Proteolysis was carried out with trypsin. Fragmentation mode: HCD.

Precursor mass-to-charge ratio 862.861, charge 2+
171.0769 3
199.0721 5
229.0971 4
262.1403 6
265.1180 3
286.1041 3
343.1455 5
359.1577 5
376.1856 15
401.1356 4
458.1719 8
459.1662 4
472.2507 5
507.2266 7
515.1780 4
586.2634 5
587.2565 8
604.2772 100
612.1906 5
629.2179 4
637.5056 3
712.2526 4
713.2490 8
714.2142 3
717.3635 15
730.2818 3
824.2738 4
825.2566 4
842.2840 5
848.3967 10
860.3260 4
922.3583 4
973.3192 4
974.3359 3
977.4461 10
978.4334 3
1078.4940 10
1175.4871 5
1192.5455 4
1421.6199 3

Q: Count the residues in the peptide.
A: 15 residues long.

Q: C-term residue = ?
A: It is lysine (K).

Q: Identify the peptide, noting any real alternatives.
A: ESSDNNTEMLPMNDK, 99%

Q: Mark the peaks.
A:
* 604.2772 = y5
* 717.3635 = y6
* 376.1856 = y3
* 1078.4940 = y9
* 848.3967 = y7
* 977.4461 = y8
* 458.1719 = int. PMND
* 587.2565 = y5-17
* 507.2266 = y4
* 262.1403 = y2
* 359.1577 = y3-17
* 343.1455 = int. PMN
* 586.2634 = y5-18
* 199.0721 = b2-18
* 1192.5455 = y10
* 515.1780 = b5-18
* 401.1356 = b4-18
* 629.2179 = b6-18
* 286.1041 = b3-18
* 1421.6199 = y12